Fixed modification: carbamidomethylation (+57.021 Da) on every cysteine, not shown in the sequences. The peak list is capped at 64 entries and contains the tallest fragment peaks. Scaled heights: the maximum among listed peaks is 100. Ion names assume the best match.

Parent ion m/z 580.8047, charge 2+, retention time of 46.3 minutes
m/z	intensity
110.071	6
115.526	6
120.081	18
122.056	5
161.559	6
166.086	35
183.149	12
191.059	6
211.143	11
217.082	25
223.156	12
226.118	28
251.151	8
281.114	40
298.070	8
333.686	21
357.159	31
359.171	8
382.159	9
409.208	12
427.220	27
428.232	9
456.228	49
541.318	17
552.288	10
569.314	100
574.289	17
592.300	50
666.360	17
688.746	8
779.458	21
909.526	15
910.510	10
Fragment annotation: 120.081 (imm F); 166.086 (y1); 183.149 (int. LP-CO); 211.143 (int. LP); 217.082 (int. TD); 226.118 (b2); 281.114 (y2); 357.159 (b3); 382.159 (y3); 427.220 (int. PLTD); 428.232 (a4); 456.228 (b4); 541.318 (a5); 552.288 (b5-NH3); 569.314 (b5); 574.289 (y5-H2O); 592.300 (y5); 666.360 (b6); 779.458 (b7)
Shortlist: {"PQMVLPLTDF": "very strong"}
Mods: none | Elemental formula: C54H85N11O15S | Precursor mass error: +0.1 ppm | Explained intensity: 80% | Bonds covered: 8 of 9 | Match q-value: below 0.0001 | Species: Ferrimicrobium acidiphilum | Measured neutral mass: 1159.595 Da | Order taken from the database: P1-Q2

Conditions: Species of origin: Ferrimicrobium acidiphilum DSM 19497. Sample details: strain: DSM 19497; material: cells. Digestion protease: trypsin. The instrument was Orbitrap Fusion, and the fragmentation method was HCD.